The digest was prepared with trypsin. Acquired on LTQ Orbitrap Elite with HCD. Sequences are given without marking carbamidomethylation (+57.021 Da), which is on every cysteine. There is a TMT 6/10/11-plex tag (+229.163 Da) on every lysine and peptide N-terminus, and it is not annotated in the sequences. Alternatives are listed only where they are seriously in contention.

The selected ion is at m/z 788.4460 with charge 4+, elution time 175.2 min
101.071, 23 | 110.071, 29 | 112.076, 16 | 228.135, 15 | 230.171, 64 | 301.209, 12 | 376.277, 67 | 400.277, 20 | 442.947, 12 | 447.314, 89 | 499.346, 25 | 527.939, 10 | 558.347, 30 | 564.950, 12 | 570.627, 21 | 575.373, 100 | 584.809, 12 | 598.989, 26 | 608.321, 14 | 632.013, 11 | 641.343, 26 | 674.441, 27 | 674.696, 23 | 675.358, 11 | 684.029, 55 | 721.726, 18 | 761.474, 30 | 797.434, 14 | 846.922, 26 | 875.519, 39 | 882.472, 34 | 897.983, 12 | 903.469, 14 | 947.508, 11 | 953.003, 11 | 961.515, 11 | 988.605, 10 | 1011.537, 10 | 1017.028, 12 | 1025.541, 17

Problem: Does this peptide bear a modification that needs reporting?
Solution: No reportable modification.

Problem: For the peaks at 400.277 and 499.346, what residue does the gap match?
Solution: Observed 99.069, residue mass 99.068, matched to valine (V).

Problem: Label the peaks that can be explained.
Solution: 101.071 (immonium Q) | 110.071 (immonium H) | 228.135 (internal-VQ) | 230.171 (whole tag) | 301.209 (b1) | 376.277 (y1) | 400.277 (b2) | 447.314 (y2) | 499.346 (b3) | 527.939 (b11(3+)) | 558.347 (y3-17) | 570.627 (b12(3+)) | 575.373 (y3) | 608.321 (b13(3+)) | 641.343 (b14(3+)) | 674.441 (y4) | 684.029 (b15(3+)) | 721.726 (b16(3+)) | 761.474 (y5) | 797.434 (b18(3+)) | 846.922 (b12-17(2+)) | 875.519 (y6) | 882.472 (b6) | 903.469 (b13-17(2+)) | 953.003 (b14-17(2+)) | 961.515 (b14(2+)) | 988.605 (y7) | 1017.028 (b15-17(2+)) | 1025.541 (b15(2+))

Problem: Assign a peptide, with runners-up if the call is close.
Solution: AVVHMDERREEQIVQLLNSVQAK
Confidence: 99%